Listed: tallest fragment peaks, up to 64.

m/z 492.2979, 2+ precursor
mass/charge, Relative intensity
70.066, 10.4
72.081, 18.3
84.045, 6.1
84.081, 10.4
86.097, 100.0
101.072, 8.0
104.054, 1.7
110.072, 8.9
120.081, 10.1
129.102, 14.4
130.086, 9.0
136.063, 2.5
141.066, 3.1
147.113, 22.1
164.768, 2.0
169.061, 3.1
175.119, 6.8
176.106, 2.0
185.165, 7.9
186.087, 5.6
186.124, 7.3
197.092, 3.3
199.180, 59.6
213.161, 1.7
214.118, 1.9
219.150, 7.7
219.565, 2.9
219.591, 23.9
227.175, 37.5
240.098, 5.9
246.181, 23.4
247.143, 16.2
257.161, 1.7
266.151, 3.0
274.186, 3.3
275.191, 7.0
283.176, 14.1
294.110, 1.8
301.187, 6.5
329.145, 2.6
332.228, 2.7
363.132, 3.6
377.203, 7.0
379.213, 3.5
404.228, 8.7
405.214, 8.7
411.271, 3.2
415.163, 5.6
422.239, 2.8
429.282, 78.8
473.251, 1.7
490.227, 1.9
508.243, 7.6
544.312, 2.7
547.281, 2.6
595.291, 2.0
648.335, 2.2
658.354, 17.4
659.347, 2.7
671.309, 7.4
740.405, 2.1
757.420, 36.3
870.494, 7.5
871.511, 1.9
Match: ILVNDPK(cam)K
Confidence: fairly high, 90%
Modifications: carbamidomethylation on K7
Calculated monoisotopic mass: 982.5811 Da
Matched intensity: 66%
Bonds covered: 6 of 7
Protein match: Cyclope, isoform A (cype, Q9VMS1)
Position in protein: 42-49
Species: Drosophila melanogaster
Precursor neutral mass: 982.581 Da
Stretches of unproven order: none
Marked peaks: y1 = 147.113, y2 = 332.228, y3 = 429.282, y4 = 544.312, y5 = 658.354, y6 = 757.420, y6^2+ = 379.213, b2 = 227.175, y1-H2O = 129.102, y1-NH3 = 130.086, y3-H2O = 411.271, a2 = 199.180, LV-CO internal = 185.165, VN-CO internal = 186.124, LV internal = 213.161, VN internal = 214.118, PK(cam) internal = 283.176, VND internal = 329.145, immonium P = 70.066, immonium V = 72.081, immonium K-NH3 = 84.081, immonium L/I = 86.097

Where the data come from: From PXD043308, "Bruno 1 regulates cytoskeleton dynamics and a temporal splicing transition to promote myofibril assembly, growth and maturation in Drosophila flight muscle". Biological source: Drosophila melanogaster. Sample conditions: material: flight muscle. Enzymatic digestion was performed using trypsin. The spectra come from Q Exactive HF, and fragmentation was by HCD.